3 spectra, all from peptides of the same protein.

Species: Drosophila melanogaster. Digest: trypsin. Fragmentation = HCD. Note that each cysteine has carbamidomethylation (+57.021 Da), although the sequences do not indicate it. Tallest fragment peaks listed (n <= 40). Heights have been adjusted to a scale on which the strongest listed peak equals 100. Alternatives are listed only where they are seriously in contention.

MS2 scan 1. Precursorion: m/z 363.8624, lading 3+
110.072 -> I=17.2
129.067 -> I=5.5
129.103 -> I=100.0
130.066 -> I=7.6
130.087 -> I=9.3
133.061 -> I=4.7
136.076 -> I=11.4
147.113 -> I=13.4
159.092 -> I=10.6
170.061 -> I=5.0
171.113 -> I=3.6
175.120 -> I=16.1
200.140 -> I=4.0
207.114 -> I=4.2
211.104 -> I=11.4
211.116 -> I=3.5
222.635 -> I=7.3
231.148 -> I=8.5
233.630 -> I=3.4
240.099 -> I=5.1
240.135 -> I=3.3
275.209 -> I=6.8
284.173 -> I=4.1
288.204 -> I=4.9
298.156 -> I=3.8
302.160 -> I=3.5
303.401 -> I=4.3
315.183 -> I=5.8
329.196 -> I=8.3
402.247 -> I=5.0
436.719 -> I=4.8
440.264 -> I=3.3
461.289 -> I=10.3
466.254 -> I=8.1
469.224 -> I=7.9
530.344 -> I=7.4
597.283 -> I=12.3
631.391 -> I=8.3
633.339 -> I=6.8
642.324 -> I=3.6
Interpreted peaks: 147.113: y1, 275.209: y2, 461.289: y3, 231.148: y3²⁺, 633.339: y5, 200.140: b2, 129.103: y1-H2O, 130.087: y1-NH3, 222.635: y3-NH3²⁺, 436.719: y7-H2O²⁺, 159.092: imm. W
Interpretation: AKEQGDWKK (99%)

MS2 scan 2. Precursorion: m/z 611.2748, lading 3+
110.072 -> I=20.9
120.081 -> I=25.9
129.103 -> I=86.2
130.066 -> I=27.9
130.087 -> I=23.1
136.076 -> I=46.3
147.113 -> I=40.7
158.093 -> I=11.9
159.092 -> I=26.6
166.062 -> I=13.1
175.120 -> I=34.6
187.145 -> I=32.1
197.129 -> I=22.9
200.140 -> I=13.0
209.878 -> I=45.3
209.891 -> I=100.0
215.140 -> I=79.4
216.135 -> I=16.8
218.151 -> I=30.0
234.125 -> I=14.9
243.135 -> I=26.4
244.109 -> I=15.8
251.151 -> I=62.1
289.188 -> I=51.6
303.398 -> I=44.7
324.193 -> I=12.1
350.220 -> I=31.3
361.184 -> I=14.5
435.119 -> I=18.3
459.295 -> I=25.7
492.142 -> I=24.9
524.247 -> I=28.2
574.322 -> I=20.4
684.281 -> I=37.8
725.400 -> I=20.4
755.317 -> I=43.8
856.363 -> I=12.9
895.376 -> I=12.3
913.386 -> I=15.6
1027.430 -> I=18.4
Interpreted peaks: 175.120: y1, 361.184: y3, 524.247: y4, 684.281: y5, 755.317: y6, 856.363: y7, 913.386: y8, 1027.430: y9, 243.135: b2, 158.093: y1-NH3, 895.376: y8-H2O, 324.193: b3-H2O, 215.140: a2, 136.076: imm. Y, 159.092: imm. W
Interpretation: EIVGYGWNGTACYADR (99%)

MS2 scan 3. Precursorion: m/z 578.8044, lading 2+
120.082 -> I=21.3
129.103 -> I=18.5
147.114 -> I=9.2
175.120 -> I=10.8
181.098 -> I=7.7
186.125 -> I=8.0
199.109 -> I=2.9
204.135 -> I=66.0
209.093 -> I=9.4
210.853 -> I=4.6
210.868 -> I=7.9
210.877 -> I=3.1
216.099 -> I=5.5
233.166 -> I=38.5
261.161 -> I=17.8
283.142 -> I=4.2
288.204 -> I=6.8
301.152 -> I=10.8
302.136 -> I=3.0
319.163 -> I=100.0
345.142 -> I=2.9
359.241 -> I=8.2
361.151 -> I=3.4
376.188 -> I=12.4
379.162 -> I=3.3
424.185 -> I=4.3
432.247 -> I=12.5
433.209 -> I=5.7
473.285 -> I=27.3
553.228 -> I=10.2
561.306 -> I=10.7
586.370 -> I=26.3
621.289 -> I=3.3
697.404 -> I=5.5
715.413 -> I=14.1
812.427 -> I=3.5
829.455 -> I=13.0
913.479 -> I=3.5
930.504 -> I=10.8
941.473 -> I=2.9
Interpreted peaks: 175.120: y1, 288.204: y2, 359.241: y3, 473.285: y4, 586.370: y5, 715.413: y6, 829.455: y7, 930.504: y8, 697.404: y6-H2O, 812.427: y7-NH3, 913.479: y8-NH3, 209.093: b2-H2O, 424.185: b4-H2O, 553.228: b5-H2O, 199.109: a2, 345.142: int. TNE
Interpretation: EPTNEINALR (99%)

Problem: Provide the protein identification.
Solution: Cytochrome c oxidase subunit 4 (COX4, Q9VIQ8).

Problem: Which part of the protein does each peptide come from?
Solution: EIVGYGWNGTACYADR (40-55), EPTNEINALR (67-76), AKEQGDWKK (77-85).

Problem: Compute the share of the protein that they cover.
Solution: 35 out of 182 residues (19%).